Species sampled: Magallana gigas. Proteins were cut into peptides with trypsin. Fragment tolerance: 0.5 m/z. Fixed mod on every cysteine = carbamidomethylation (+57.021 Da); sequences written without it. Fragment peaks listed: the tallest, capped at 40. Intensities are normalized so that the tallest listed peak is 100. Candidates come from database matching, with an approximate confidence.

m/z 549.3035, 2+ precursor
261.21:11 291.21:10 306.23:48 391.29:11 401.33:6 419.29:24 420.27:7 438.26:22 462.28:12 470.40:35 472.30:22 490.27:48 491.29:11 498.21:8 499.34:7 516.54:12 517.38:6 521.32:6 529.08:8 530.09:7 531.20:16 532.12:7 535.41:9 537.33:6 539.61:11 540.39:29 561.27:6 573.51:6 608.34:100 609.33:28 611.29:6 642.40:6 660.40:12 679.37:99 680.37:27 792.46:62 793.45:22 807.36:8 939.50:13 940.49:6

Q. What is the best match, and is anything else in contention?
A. TGFLAGLFGSK
P(correct): 99%

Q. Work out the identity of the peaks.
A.
* 608.34 = y6
* 679.37 = y7
* 792.46 = y8
* 490.27 = b5
* 306.23 = b3
* 470.40 = y9^2
* 540.39 = precursor-H2O^2
* 609.33 = y6 13C
* 680.37 = y7 13C
* 419.29 = b4
* 438.26 = y4
* 793.45 = y8 13C
* 472.30 = b5-H2O
* 939.50 = y9
* 660.40 = b7
* 462.28 = a5
* 391.29 = a4
* 491.29 = b5 13C
* 291.21 = y3
* 807.36 = b8
* 940.49 = y9 13C
* 642.40 = b7-H2O
* 401.33 = b4-H2O

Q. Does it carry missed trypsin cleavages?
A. Missed cleavages: none.

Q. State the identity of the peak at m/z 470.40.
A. The peak at m/z 470.40 is y9^2: the last 9 residues (FLAGLFGSK), charge 2+.